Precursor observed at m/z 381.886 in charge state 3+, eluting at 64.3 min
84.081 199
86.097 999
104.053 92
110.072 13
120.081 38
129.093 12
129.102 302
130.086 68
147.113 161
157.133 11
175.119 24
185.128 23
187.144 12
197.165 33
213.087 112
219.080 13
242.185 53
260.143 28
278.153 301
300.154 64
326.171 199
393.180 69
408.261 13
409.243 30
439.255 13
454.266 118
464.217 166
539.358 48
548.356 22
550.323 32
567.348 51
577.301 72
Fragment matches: {"y1 +K": 147.11, "y2 +M": 278.15, "y3 +D": 393.18, "y4 +A": 464.22, "y5 +L": 577.30, "b2 +KL": 242.19, "b4 +PD": 454.27, "b5 +I": 567.35, "y1-H2O": 129.10, "y1-NH3": 130.09, "y2-H2O": 260.14, "b5-NH3": 550.32, "a5": 539.36, "int(LA-CO)": 157.13, "int(LA)": 185.13, "int(PD)": 213.09, "int(LAD)": 300.15, "int(LPD)": 326.17, "int(LPDI)": 439.26, "K-NH3 immonium": 84.08, "L/I immonium": 86.10, "M immonium": 104.05}
Peptide matches:
1. KLPDILADMK	0.99
Theoretical neutral mass: 1142.6369 Da
Explained intensity: 94%
Protein match: Glycerol-3-phosphate dehydrogenase [NAD(P)+] (gpsA, Q1DCL2)
Location: 268-277
Species: Myxococcus xanthus

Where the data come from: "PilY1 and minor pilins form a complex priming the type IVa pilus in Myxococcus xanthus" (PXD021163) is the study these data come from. Sampled organism(s): Myxococcus xanthus DK 1622. Digest: trypsin. The mass spectrometer used for acquisition was Q Exactive.